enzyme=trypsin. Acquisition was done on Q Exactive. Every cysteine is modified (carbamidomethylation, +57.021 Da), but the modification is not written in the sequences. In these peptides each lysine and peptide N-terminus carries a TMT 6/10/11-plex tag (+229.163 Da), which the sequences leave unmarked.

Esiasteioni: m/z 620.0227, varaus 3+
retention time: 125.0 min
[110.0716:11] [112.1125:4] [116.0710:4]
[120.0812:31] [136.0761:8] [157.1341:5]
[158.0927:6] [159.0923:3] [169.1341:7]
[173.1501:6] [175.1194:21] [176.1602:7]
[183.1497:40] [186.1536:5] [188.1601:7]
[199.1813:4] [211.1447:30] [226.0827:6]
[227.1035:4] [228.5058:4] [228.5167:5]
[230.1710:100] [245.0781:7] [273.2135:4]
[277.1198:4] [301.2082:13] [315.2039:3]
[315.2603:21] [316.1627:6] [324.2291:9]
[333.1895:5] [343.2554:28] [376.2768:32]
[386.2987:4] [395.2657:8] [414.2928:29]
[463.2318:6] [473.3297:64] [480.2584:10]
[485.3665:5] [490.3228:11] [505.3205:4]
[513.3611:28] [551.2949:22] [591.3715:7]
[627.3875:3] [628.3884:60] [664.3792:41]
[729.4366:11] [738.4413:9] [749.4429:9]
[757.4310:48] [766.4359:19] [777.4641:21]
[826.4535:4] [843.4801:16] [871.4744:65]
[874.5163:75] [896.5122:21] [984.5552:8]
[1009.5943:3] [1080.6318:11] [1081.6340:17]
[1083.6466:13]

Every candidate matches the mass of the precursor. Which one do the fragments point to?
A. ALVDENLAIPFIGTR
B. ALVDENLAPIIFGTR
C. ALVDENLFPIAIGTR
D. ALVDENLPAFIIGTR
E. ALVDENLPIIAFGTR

ALVDENLPIIAFGTR (E). Matched b and y ions: 10 for A, 11 for B, 10 for C, 11 for D and 14 for E.

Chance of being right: 0.99
Explained peaks: imm F = 120.0812, y1-17 = 158.0927, y1 = 175.1194, internal-LP-28 = 183.1497, internal-LP = 211.1447, intact tag = 230.1710, internal-DE = 245.0781, a1 = 273.2135, b1 = 301.2082, y3-17 = 316.1627, internal-LPI = 324.2291, y3 = 333.1895, a2 = 386.2987, internal-PIIA = 395.2657, b2 = 414.2928, y4-17 = 463.2318, y4 = 480.2584, a3 = 485.3665, b3 = 513.3611, y5 = 551.2949, b4 = 628.3884, y6 = 664.3792, a5 = 729.4366, b5 = 757.4310, y7 = 777.4641, a6 = 843.4801, b6 = 871.4744, y8 = 874.5163, b7 = 984.5552